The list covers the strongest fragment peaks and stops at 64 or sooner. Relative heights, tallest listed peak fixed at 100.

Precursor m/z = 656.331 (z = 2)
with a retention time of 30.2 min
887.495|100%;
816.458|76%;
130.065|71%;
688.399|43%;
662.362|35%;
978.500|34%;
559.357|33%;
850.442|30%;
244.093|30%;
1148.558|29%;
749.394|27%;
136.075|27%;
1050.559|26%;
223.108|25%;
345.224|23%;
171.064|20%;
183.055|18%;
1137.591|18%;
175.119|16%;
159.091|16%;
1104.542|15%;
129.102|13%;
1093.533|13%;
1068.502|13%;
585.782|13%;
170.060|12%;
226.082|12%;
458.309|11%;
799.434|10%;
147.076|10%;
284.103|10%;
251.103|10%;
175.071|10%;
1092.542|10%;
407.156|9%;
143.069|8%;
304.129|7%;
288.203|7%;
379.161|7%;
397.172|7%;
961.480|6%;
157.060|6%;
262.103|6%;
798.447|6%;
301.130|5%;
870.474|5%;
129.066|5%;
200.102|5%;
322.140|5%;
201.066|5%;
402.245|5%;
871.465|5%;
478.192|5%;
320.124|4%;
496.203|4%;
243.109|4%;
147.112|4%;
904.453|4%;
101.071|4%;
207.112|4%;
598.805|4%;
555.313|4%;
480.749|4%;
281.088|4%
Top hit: SSSYAQETIGLR, 99%
Mods: none | Elemental formula: C55H90N16O21 | Monoisotopic mass: 1310.6466 Da | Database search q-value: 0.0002 | Measured neutral mass: 1310.647 Da | Order not shown by the fragments: none
Interpreted peaks: y8 at 887.495, y7 at 816.458, y6 at 688.399, y5 at 559.357, b3-H2O at 244.093, imm(Y) at 136.075, y9 at 1050.559, internal SY-CO at 223.108, y3 at 345.224, y10 at 1137.591, y1 at 175.119, y4 at 458.309, y7-NH3 at 799.434, a2 at 147.076, internal SY at 251.103, b2 at 175.071, b4-H2O at 407.156, internal SYA-H2O at 304.129, y2 at 288.203, b2-H2O at 157.060, b3 at 262.103, y7-H2O at 798.447, y8-NH3 at 870.474, internal AQ at 200.102, internal SYA at 322.140, b5-H2O at 478.192, b5 at 496.203, imm(Q) at 101.071

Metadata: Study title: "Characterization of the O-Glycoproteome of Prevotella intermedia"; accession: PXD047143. Taxon: Prevotella intermedia ATCC 25611 = DSM 20706. The sample: strain: ATCC 25611. Digested with trypsin. Tandem mass spectra were obtained on Orbitrap Fusion Lumos.